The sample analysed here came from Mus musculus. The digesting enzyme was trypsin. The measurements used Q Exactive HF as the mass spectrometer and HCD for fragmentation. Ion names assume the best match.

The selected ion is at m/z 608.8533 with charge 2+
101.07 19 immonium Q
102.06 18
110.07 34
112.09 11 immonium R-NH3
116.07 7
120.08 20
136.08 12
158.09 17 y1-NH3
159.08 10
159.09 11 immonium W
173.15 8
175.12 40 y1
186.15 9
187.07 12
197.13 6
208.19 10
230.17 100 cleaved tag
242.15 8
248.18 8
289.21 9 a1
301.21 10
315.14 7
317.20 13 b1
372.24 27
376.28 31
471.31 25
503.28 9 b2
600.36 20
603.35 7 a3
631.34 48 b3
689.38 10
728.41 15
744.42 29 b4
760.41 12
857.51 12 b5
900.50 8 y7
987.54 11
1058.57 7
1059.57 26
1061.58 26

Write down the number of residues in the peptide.
The peptide has 8 residues.

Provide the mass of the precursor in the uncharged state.
Take the m/z, subtract 1.00728, multiply what remains by 2, and you get 1215.692 Da.

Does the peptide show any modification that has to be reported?
Yes, the peptide is modified: a TMT 6/10/11-plex tag on the N-terminus.

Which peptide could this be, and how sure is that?
1. (+229.16)-SWQLLQGR	firm, 99%

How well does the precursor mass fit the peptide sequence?
The calculated m/z equals 608.8536; accordingly, the error equals -0.5 ppm.

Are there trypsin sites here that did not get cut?
No, none.